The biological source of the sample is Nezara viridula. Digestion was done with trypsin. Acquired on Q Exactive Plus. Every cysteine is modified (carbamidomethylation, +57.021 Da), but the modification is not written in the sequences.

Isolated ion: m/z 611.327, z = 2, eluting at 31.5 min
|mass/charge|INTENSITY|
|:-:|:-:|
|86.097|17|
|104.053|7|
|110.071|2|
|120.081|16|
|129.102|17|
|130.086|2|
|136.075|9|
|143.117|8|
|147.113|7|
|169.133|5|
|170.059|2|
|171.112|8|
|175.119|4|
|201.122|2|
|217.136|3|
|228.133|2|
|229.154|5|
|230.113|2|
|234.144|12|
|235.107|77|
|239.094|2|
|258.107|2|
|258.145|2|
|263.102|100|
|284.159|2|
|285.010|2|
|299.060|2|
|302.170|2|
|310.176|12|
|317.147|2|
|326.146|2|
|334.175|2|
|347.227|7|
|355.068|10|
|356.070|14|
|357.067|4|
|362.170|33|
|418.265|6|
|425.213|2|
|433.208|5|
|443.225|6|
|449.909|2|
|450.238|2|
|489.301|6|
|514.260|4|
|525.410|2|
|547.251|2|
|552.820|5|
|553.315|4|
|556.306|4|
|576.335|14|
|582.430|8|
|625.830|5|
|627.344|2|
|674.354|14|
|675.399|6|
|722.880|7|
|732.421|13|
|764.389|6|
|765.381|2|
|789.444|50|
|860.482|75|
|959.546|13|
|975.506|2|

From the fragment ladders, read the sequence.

With a charge of 2+, the precursor at m/z 611.327 amounts to 1220.639 Da as a neutral molecule.

Starting from water plus a proton (19.018), the y series reads from the C-terminus:
y1 147.113: +128.095 = K
y2 234.144: +87.031 = S
y3 347.227: +113.083 = L/I
y4 418.265: +71.038 = A
y5 489.301: +71.036 = A
y6 576.335: +87.034 = S
y7 675.399: +99.064 = V
y8 732.421: +57.022 = G
y9 789.444: +57.023 = G
y10 860.482: +71.038 = A
y11 959.546: +99.064 = V
From: last y ion; to: whole peptide (MH+); difference: 262.10 = a gap (could be D + F, or M + M, in either order)

We read the b series from the N-terminus, starting from a proton (1.007):
b2 263.102: +262.095 = a gap (could be D + F, or M + M, in either order)
b3 362.170: +99.068 = V
b4 433.208: +71.038 = A
b 547.251: +114.043 = a mass that would fit N, or G + G

From these steps alone: [gap 262.095]VAGGVSAALSK. Any L could be I.

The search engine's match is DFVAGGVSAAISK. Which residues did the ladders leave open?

DF accounts for the 262.095 gap (calc. 262.095).
Total: 1220.640 Da calculated, 1220.639 Da from the precursor.

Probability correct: 99%
Peaks accounted for: b2 at 263.102, a2 at 235.107, y10 at 860.482, y9 at 789.444, b3 at 362.170, imm L/I at 86.097, y1-H2O at 129.102, imm F at 120.081, y6 at 576.335, y11 at 959.546, y8 at 732.421, y2 at 234.144, internal VA at 171.112, internal VA-CO at 143.117, y1 at 147.113, y3 at 347.227, y4 at 418.265, y5 at 489.301, y7 at 675.399, b4 at 433.208, y1-NH3 at 130.086, b6 at 547.251, internal SAA at 230.113, a3 at 334.175, internal IS at 201.122, internal VSA at 258.145, internal VAG at 228.133